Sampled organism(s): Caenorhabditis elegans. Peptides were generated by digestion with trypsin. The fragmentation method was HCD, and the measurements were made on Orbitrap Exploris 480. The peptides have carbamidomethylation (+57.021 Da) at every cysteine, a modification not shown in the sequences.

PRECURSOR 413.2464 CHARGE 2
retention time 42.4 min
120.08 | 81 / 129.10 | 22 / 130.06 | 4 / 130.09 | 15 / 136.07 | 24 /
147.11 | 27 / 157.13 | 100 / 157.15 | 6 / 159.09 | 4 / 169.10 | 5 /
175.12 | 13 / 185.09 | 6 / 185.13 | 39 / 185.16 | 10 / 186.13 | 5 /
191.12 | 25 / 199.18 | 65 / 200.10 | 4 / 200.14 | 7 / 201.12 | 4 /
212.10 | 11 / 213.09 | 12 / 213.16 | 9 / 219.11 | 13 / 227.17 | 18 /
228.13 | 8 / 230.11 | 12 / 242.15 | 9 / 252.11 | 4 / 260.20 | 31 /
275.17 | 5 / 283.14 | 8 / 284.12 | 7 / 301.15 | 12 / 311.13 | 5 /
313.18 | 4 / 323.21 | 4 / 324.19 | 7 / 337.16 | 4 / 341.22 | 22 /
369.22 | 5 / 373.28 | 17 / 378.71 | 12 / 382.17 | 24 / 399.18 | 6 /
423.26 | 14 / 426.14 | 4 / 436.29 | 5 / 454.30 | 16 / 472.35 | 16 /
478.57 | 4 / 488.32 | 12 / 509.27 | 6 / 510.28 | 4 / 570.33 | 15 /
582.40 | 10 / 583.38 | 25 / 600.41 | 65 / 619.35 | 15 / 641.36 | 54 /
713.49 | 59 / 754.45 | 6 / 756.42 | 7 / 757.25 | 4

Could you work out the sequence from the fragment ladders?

The precursor m/z of 413.2464 at charge 2+ translates to a neutral mass of 824.478 Da.

y-ion ladder, read starting at the C-terminus, from H2O plus a proton (19.018):
y1 147.11: +128.09 = K
y2 260.20: +113.09 = L/I
y3 423.26: +163.06 = Y
y4 570.33: +147.07 = F
y5 641.36: +71.03 = A
Last y -> MH+ (whole peptide): 184.13 = possibly A + L/I (order not shown)

From these steps alone: [gap 184.13]AFYLK. Mass does not tell L from I, so L stands for either.

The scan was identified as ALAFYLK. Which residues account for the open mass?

184.13: AL, 184.121 by calculation
Total: 824.480 Da calculated, 824.478 Da from the precursor.

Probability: 99%
Annotated peaks:
Imm-F: 120.08
y1-H2O: 129.10
y1-NH3: 130.09
Imm-Y: 136.07
y1: 147.11
a2: 157.13
b2: 185.13
y2: 260.20
y6-NH3²⁺: 369.22
internal AFY: 382.17
y3: 423.26
y4: 570.33
y5: 641.36